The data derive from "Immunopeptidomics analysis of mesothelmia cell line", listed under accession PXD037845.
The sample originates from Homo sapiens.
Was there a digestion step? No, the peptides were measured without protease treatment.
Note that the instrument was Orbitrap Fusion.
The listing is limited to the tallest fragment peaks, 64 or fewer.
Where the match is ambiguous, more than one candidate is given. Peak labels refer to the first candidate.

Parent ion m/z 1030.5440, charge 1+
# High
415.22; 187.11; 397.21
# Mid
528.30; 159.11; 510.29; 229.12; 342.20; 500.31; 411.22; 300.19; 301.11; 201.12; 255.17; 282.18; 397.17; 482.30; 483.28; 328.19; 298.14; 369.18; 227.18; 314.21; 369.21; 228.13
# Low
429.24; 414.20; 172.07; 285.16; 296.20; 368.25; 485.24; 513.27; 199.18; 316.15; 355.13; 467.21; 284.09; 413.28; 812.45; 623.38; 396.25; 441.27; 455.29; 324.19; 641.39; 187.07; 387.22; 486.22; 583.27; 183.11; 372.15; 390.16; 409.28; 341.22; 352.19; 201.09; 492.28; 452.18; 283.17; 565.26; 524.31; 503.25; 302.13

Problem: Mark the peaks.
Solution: 390.16 = y4, 503.25 = y5, 187.11 = b2, 300.19 = b3, 415.22 = b4, 528.30 = b5, 641.39 = b6, 812.45 = b8, 201.09 = y2-H2O, 372.15 = y4-H2O, 485.24 = y5-H2O, 486.22 = y5-NH3, 510.29 = b5-H2O, 623.38 = b6-H2O, 159.11 = a2, 387.22 = a4, 500.31 = a5, 172.07 = int(NG), 187.07 = int(GE), 199.18 = int(II-CO), 201.12 = int(ID-CO), 227.18 = int(II), 228.13 = int(IN), 229.12 = int(ID), 285.16 = int(ING), 301.11 = int(NGE), 328.19 = int(VID), 341.22 = int(IIN), 342.20 = int(IDI), 414.20 = int(INGE), 441.27 = int(VIDI), 455.29 = int(IDII)

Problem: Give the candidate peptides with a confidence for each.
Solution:
1. SVIDIINGEA (high, 99%)